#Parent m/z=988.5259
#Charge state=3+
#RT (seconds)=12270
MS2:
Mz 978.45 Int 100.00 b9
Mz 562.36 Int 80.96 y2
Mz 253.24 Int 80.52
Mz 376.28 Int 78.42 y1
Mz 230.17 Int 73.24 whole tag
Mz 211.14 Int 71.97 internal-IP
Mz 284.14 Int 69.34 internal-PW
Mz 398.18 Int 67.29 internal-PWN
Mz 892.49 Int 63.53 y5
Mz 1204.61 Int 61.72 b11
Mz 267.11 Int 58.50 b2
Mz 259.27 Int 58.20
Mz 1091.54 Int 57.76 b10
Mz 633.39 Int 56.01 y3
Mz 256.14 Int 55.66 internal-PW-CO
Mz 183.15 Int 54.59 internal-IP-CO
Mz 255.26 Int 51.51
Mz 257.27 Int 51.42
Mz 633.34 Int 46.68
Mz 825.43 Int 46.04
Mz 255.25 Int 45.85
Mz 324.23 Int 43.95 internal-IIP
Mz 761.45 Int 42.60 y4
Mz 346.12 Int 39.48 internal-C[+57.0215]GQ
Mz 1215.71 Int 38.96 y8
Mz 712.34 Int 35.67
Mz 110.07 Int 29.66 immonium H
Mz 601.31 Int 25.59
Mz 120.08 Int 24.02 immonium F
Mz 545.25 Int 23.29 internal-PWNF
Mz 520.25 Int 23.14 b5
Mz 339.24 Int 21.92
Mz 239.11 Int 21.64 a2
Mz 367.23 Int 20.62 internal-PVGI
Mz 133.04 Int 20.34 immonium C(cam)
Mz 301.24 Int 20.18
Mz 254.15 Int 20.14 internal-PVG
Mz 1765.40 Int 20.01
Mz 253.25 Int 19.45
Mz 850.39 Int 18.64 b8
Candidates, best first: {"HEPVGIC[+57.0215]GQIIPWNFPLLMQAWK[+229.1629]": 0.99}
Elemental formula: C137[13C]4H212N33[15N]O32S2; Bonds covered: 12 of 22; From protein: aldehyde dehydrogenase (NAD(+)) (MGAL_10B044664, A0A8B6CHV9); Position in protein: 26-48; Order not shown by the fragments: H1-E2, P3-G5, I6-G8, P12-F15, P16-L18

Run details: The material is from Mytilus galloprovincialis. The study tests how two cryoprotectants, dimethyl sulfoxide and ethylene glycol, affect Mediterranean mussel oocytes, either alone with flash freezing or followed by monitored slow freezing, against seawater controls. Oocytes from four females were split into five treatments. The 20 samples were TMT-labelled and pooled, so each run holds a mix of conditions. Recorded for this sample: material: oocytes; multiplexed conditions: seawater control, DMSO 1.5 M, ethylene glycol 1.5 M, each cryoprotectant with flash freezing or monitored slow freezing; fraction: 8. Protein cleavage by trypsin. The peptides were measured on LTQ Orbitrap Elite.